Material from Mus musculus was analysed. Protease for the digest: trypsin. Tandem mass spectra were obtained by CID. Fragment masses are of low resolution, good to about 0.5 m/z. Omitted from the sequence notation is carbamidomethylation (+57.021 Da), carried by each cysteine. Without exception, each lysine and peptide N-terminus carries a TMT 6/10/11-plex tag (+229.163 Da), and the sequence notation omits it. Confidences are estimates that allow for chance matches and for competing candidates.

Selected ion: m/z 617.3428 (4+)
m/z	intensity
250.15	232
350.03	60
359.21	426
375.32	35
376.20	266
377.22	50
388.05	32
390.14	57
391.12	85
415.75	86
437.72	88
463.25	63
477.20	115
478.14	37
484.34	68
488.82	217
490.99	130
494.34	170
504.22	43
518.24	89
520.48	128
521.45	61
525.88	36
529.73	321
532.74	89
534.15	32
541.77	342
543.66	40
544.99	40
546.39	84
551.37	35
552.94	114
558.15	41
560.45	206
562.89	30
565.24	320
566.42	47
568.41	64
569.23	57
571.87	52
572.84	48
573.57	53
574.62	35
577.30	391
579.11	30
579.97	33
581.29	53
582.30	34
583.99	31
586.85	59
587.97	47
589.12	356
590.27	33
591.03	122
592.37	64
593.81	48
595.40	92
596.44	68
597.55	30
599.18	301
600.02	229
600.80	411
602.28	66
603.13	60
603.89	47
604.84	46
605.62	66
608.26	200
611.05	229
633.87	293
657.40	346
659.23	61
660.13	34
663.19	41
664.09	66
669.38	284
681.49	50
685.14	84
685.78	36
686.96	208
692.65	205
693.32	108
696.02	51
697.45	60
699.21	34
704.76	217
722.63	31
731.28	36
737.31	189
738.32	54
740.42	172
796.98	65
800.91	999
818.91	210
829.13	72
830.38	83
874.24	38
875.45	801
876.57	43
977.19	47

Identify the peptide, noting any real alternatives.
SLTEDVLAAALADHLPEDK
Estimated probability: 99%

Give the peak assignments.
mz,ion
359.21,y4^2 or y1-NH3
376.20,y1
377.22,y1 13C
415.75,y5^2
494.34,y12^3 or b7^2
541.77,y7^2
565.24,b9^2
577.30,y8^2
600.80,b10^2
633.87,y9^2
657.40,b11^2
669.38,y10^2
693.32,b12^2
704.76,y11^2
740.42,y12^2
818.91,b14^2
830.38,y5
875.45,b15^2

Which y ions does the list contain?
y1, y5, y7, y8, y9, y10, y11 and y12.

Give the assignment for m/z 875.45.
At m/z 875.45 the ion is b15^2, which denotes the first 15 residues (SLTEDVLAAALADHL), charge 2+.

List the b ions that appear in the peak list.
b9, b10, b11, b12, b14 and b15.